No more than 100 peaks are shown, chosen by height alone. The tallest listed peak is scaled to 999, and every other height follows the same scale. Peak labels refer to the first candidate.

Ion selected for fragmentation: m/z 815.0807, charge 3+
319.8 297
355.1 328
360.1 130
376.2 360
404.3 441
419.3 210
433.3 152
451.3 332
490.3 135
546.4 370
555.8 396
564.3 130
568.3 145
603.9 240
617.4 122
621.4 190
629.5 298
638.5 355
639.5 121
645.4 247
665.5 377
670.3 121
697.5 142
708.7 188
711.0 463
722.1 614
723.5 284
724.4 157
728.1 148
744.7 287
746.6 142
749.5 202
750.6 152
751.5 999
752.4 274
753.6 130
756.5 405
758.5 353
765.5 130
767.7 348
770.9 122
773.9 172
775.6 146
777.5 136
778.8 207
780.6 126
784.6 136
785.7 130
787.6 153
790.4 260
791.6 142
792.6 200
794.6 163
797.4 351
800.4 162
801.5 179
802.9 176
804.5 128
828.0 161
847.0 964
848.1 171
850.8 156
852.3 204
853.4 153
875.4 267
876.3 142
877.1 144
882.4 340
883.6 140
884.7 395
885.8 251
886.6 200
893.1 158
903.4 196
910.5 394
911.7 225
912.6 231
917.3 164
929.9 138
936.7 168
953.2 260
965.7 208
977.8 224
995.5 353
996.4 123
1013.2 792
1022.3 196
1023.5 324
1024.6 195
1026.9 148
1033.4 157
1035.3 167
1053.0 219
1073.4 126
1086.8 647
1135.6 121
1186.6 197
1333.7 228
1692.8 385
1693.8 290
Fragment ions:
b3++ 319.8
b1 404.3
y3 419.3
y4 490.3
b7++ 555.8
y5 621.4
b8++ 629.5
b3 638.5
b3 13C 639.5
b9++ 711.0
b4 751.5
b4 13C 752.4
b10-H2O++ 758.5
b10++ 767.7
y13++ 847.0
y7 910.5
y7 13C 911.7
b13++ 977.8
b6 995.5
b6 13C 996.4
b14++ 1013.2
y8 1023.5
y8 13C 1024.6
b15++ 1086.8
y9 1186.6
y10 1333.7
y13 1692.8
y13 13C 1693.8
Rank 1: [TMTpro]-VPHIPFDFYLC[Carbamidomethyl]EMAFPR
Certainty: 0.99
Close rivals: none
Monoisotopic mass: 2442.2189 Da | Backbone bonds with an ion: 12 of 16 | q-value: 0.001 | Protein match: Interleukin enhancer-binding factor 2 (ILF2, Q12905) | Residues: 27-43 | Taxon: Homo sapiens | Precursor neutral mass: 2442.220 Da

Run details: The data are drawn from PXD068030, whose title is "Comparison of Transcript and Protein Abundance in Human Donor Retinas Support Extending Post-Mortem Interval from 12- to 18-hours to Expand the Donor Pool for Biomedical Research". Sample species: Homo sapiens. For digestion, trypsin was used. Spectra were acquired by CID fragmentation; the instrument was Orbitrap Eclipse. Fragment masses are of low resolution, good to about 0.5 m/z.